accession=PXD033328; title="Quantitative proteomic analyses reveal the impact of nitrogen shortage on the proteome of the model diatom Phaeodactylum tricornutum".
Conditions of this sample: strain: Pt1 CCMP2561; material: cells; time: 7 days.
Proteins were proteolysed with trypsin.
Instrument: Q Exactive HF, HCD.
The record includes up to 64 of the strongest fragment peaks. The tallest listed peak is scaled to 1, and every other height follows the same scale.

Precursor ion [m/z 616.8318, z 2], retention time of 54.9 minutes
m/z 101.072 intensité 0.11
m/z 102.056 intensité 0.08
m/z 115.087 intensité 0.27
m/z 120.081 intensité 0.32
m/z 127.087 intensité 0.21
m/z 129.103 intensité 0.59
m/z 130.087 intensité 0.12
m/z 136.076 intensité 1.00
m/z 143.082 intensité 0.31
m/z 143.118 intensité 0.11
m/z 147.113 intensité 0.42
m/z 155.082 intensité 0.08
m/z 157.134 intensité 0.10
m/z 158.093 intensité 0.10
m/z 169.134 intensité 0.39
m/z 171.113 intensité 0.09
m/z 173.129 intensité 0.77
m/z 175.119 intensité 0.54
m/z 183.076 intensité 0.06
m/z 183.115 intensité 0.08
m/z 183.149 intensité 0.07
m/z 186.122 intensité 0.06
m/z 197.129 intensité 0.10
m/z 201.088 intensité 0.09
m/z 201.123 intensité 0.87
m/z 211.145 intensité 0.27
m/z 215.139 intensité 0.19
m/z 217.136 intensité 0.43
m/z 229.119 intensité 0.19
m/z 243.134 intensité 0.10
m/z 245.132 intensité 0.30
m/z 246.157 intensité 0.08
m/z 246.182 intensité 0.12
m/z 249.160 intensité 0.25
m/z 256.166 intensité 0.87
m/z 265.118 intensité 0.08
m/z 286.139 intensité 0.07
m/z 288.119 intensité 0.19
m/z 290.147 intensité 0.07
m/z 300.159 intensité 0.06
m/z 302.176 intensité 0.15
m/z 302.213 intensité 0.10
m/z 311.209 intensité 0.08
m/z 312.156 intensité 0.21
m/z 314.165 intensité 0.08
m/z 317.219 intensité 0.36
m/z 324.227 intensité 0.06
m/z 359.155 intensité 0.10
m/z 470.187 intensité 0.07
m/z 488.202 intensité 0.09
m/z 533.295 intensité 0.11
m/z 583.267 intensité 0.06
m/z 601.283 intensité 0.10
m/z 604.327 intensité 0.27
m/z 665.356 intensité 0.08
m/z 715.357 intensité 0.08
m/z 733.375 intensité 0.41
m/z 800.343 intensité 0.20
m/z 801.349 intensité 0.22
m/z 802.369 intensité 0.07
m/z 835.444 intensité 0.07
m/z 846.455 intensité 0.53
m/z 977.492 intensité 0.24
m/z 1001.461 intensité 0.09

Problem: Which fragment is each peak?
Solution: 256.166: b3+; 129.103: y1-H2O+; 846.455: y8+; 147.113: y1+; 733.375: y7+; 317.219: y3+; 143.082: b2+; 115.087: a2+; 604.327: y6+; 977.492: y9+; 288.119: ATD internal; 246.182: y2+; 130.087: y1-NH3+; 533.295: y5+; 359.155: ATDA internal; 715.357: y7-H2O+; 102.056: E immonium; 286.139: DAV internal

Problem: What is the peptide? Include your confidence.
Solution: AALMLEATDAVK, probability 99%

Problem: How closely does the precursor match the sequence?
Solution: We calculate m/z 616.8314, so the error is +0.7 ppm.

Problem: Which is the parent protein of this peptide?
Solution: ATP synthase subunit b (PHATR_43841, B5Y4I1), residues 275 to 286.